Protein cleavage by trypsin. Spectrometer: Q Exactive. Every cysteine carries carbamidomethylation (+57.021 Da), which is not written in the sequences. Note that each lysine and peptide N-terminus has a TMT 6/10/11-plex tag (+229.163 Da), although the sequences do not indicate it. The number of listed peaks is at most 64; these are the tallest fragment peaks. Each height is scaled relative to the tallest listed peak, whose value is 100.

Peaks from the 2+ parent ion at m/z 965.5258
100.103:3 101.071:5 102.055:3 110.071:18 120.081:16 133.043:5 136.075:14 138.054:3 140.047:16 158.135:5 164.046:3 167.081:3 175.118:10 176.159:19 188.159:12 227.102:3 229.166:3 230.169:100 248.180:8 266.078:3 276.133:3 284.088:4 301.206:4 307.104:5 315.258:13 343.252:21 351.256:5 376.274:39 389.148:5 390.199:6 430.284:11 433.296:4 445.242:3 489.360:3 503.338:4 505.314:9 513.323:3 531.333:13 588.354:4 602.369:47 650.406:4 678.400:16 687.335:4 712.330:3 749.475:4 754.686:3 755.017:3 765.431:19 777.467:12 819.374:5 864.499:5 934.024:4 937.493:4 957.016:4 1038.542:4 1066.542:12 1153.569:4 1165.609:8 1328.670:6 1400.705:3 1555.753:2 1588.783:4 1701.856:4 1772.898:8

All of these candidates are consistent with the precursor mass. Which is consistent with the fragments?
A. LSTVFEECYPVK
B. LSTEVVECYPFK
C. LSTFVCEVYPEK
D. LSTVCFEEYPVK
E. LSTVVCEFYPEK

Option C.

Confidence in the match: secure, 99%
Assigned peaks: [(376.274, "y_1"), (505.314, "y_2"), (602.369, "y_3"), (765.431, "y_4"), (864.499, "y_5"), (1153.569, "y_7"), (343.252, "b_1"), (430.284, "b_2"), (531.333, "b_3"), (678.400, "b_4"), (777.467, "b_5"), (937.493, "b_6"), (1066.542, "b_7"), (1165.609, "b_8"), (1328.670, "b_9"), (513.323, "b_3-H2O"), (315.258, "a_1"), (503.338, "a_3"), (650.406, "a_4"), (749.475, "a_5"), (1038.542, "a_7"), (227.102, "int PE"), (389.148, "int VCE"), (102.055, "imm(E)"), (120.081, "imm(F)"), (133.043, "imm(C(cam))"), (136.075, "imm(Y)"), (230.169, "tag ion")]